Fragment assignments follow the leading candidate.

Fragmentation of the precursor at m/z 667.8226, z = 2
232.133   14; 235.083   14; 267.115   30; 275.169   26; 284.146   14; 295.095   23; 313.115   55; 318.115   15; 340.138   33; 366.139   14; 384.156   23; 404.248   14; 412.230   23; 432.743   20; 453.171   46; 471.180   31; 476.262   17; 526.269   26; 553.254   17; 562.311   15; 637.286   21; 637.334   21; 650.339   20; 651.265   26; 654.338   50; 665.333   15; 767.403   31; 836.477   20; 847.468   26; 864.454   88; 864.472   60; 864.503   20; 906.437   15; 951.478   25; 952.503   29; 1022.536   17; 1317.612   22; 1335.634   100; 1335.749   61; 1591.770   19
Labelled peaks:
ion	m/z
y2 +QK	275.169
y3 +H	412.230
y4 +N	526.269
y5 +Q	654.338
y6 +I	767.403
y7 +P	864.472
y7(2+)	432.743
y8(2+) +S	476.262
y9 +A	1022.536
b3 +[-17.0265]-QNS	313.115
b4 +A	384.156
b5 +S	471.180
b4-H2O	366.139
b5-H2O	453.171
Top hit: [-17.0265]-QNSASPIQNHQK (99%)
Monoisotopic mass: 1333.6375 Da
Error: -5.1 ppm
Explained intensity: 38%
Bonds covered: 8 of 11
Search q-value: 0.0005
Protein match: SH3b domain-containing protein (DD751_06340, A0A496H3D5)
Taxon: Helicobacter pylori
Measured neutral mass: 1333.631 Da
Order not shown by the fragments: Q1-S3, Q11-K12

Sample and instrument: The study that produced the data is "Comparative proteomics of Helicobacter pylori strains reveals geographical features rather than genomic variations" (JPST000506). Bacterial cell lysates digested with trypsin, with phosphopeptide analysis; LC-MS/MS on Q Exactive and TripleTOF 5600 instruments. The sample: organism: Helicobacter pylori. The protease used was trypsin.